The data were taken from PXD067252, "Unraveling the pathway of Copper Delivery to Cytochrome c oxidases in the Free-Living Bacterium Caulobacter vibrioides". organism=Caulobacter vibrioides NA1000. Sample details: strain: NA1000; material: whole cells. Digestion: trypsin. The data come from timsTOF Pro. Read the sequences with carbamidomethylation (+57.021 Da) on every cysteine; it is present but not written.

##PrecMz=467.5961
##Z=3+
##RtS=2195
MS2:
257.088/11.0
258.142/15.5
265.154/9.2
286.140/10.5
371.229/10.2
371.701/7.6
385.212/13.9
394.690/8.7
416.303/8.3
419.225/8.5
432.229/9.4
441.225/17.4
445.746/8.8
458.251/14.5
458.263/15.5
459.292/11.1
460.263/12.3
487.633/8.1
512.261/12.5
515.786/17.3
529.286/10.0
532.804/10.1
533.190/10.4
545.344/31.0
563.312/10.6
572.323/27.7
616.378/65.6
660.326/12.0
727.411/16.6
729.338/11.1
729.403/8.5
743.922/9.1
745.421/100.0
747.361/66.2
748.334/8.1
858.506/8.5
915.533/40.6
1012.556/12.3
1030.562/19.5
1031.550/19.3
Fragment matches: {"416.303": "y3", "545.344": "y4", "616.378": "y5", "745.421": "y6", "858.506": "y7", "915.533": "y8", "458.263": "y8^2+", "1030.562": "y9", "515.786": "y9^2+", "572.323": "y10^2+", "258.142": "b3", "371.229": "b4", "727.411": "y6-H2O", "1012.556": "y9-H2O", "563.312": "y10-H2O^2+", "286.140": "internal IDG", "385.212": "internal VIDG"}
Peptide call: SAVIDGLEAELKR (prob. 99%)
Elemental formula: C60H105N17O21
Calculated monoisotopic mass: 1399.7671 Da
Share of listed intensity explained: 58%
Cleavages seen: 8 of 12
Protein: GT1/WbuB-like N-acetyl-L-fucosamine transferase (CCNA_03998, A0A0H3IZA3)
Taxon: Caulobacter vibrioides
Residues whose order the peaks leave open: S1-V3, L11-R13